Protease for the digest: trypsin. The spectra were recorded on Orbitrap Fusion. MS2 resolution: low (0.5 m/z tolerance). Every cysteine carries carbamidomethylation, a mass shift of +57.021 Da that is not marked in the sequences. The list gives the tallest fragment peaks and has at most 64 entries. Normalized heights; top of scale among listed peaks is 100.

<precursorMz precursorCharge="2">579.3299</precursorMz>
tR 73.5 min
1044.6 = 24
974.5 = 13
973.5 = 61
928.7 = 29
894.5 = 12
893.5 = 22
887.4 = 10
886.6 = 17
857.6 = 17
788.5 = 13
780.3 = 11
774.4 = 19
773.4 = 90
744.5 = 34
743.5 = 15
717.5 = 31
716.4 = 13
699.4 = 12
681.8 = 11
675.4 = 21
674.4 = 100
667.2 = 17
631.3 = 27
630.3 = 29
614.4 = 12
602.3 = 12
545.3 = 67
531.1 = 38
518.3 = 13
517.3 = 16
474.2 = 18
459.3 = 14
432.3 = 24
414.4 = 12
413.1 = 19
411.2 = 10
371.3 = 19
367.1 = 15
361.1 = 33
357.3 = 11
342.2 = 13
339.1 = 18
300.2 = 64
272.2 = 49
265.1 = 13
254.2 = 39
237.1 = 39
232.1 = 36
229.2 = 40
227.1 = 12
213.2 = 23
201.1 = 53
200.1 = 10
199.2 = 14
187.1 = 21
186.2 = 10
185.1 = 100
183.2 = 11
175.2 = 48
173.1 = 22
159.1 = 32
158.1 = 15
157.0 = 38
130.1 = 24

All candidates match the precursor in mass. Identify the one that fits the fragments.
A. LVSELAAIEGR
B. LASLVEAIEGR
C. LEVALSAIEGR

B
The b and y ion matches total 8 for A, 12 for B and 8 for C.

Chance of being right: 99%
Annotation:
y1 175.2
y2 232.1
y3 361.1
y4 474.2
y5 545.3
y6 674.4
y7 773.4
y8 886.6
y9 973.5
y10 1044.6
b2 185.1
b3 272.2
b3-H2O 254.2
a4 357.3
a2 or y1-H2O 157.0
y6 13C 675.4
y7 13C 774.4
y8 13C 887.4
y9 13C 974.5